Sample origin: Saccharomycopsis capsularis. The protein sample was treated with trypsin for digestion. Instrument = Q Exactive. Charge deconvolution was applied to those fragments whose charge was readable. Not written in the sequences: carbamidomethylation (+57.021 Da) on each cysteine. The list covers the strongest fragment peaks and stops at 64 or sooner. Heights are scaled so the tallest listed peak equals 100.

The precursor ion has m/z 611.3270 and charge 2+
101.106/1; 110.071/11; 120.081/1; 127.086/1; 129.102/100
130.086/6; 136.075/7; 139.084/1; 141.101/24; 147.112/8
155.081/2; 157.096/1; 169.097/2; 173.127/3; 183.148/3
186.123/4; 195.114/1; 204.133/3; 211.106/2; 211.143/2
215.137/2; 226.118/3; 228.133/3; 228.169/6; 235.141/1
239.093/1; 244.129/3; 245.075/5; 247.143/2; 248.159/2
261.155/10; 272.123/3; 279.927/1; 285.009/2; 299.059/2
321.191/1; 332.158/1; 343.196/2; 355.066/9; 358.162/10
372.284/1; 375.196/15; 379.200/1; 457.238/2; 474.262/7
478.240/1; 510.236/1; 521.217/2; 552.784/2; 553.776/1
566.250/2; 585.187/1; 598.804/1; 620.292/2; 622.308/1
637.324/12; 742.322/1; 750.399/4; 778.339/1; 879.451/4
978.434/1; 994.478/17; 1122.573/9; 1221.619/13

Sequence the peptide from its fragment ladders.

The neutral mass of the precursor (m/z 611.3270, 2+) is 1220.639 Da.

Starting from water plus a proton (19.018), the y series reads from the C-terminus:
y1 147.112: +128.094 = K
y2 204.133: +57.021 = G
y3 261.155: +57.022 = G
y4 375.196: +114.041 = N
y5 474.262: +99.066 = V
y6 637.324: +163.062 = Y
y8 879.451: +242.127 = a gap that could be E + L/I, or K + N
y9 994.478: +115.027 = D
y10 1122.573: +128.095 = K
Difference between MH+ and the last y ion: 99.07 = V

b ladder as read from the N-terminus, with a proton (1.007) as the base:
b2 228.169: +227.162 = a gap that could be K + V
b3 343.196: +115.027 = D

So far the sequence reads VKD(242.127 Da)YVNGGK, with masses in place of the unread parts.

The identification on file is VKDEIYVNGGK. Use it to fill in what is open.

EI accounts for the 242.127 gap (calc. 242.127).
Calculated mass 1220.640 Da; observed 1220.639 Da.

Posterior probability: 99%
Labelled peaks:
147.112,y1+
204.133,y2+
261.155,y3+
375.196,y4+
474.262,y5+
637.324,y6+
879.451,y8+
994.478,y9+
1122.573,y10+
228.169,b2+
343.196,b3+
129.102,y1-H2O+
130.086,y1-NH3+
186.123,y2-H2O+
244.129,y3-NH3+
457.238,y5-NH3+
552.784,y10-H2O++
211.143,b2-NH3+
101.106,imm K
136.075,imm Y